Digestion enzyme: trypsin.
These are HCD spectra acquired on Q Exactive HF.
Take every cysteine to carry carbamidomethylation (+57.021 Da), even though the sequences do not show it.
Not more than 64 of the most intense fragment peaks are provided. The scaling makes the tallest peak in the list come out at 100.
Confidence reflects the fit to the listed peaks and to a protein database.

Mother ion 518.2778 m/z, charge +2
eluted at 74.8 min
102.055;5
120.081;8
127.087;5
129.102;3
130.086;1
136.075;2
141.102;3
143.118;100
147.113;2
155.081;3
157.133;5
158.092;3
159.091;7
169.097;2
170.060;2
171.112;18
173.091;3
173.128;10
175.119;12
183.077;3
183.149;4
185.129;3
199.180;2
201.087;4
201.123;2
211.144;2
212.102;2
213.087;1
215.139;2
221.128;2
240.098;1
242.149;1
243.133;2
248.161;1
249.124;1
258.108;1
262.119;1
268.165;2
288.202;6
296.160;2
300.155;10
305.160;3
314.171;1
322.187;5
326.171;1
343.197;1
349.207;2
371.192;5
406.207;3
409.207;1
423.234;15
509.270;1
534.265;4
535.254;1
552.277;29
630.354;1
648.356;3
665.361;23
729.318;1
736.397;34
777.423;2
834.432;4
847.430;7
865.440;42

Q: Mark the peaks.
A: y1 at 175.119, y2 at 322.187, y3 at 423.234, y4 at 552.277, y5 at 665.361, y6 at 736.397, y7 at 865.440, b2 at 171.112, b3 at 300.155, b4 at 371.192, y1-NH3 at 158.092, y2-NH3 at 305.160, y3-NH3 at 406.207, y4-H2O at 534.265, y4-NH3 at 535.254, y7-H2O at 847.430, a2 at 143.118, a4 at 343.197, prec-H2O++ at 509.270, internal AI-CO at 157.133, internal EA-CO at 173.091, internal EA-H2O at 183.077, internal AI at 185.129, internal EA at 201.087, internal IE-CO at 215.139, internal TF-CO at 221.128, internal IE at 243.133, internal TF at 249.124, internal IEA-H2O at 296.160, internal IEA at 314.171, E immonium at 102.055, F immonium at 120.081

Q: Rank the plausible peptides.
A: {"GIEAIETFR": "99%"}

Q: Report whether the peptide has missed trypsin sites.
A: No missed sites.